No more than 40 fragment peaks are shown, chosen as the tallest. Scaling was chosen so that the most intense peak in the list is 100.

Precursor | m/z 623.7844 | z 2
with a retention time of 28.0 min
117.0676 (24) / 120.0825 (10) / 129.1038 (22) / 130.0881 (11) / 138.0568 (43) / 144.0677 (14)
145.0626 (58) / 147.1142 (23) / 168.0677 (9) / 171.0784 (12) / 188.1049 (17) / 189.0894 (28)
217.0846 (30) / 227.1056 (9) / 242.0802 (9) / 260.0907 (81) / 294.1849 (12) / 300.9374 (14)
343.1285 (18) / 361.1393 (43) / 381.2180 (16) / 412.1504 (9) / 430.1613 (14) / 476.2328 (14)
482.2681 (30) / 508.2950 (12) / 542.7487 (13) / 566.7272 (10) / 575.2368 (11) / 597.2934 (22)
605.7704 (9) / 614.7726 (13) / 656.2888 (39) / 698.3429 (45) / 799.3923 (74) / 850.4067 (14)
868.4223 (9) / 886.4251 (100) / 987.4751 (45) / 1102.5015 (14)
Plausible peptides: {"SGDTSTTDTSFK": 0.99}
Modifications: none; Molecular formula: C50H79N13O24; Calculated monoisotopic mass: 1245.5361 Da; Mass error: +14.6 ppm; Cleavages seen: 10 of 11; Protein: Peptide ABC transporter permease (KIJ12_01830, A0A9Q3XTP4); Location: 69-80; Protein's organism: Leuconostoc gasicomitatum; Stretches of unproven order: S1-G2
Peak annotations:
m/z 886.4251: y8
m/z 260.0907: b3
m/z 799.3923: y7
m/z 145.0626: b2
m/z 698.3429: y6
m/z 987.4751: y9
m/z 361.1393: b4
m/z 217.0846: internal-DT
m/z 482.2681: y4
m/z 189.0894: internal-TS
m/z 117.0676: a2
m/z 147.1142: y1
m/z 129.1038: y1-H2O
m/z 597.2934: y5
m/z 343.1285: b4-H2O
m/z 381.2180: y3
m/z 430.1613: b5-H2O
m/z 1102.5015: y10
m/z 614.7726: prec-H2O++
m/z 542.7487: y10-H2O++
m/z 294.1849: y2
m/z 171.0784: internal-TS-H2O
m/z 130.0881: y1-NH3
m/z 120.0825: Imm-F
m/z 242.0802: b3-H2O
m/z 868.4223: y8-H2O

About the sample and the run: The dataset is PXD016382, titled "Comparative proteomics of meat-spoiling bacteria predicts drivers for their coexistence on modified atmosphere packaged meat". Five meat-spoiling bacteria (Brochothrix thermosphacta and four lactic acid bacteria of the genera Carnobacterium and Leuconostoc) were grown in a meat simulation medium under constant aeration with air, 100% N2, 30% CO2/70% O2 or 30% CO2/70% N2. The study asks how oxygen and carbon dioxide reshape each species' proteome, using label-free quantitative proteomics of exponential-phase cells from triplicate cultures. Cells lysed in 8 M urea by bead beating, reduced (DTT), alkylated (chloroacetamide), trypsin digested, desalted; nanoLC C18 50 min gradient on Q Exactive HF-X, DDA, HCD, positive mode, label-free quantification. Experimental condition: material: bacterial cells; medium: meat simulation medium; time: exponential growth phase. Digested with trypsin. MS/MS on Q Exactive HF-X, fragmentation by HCD.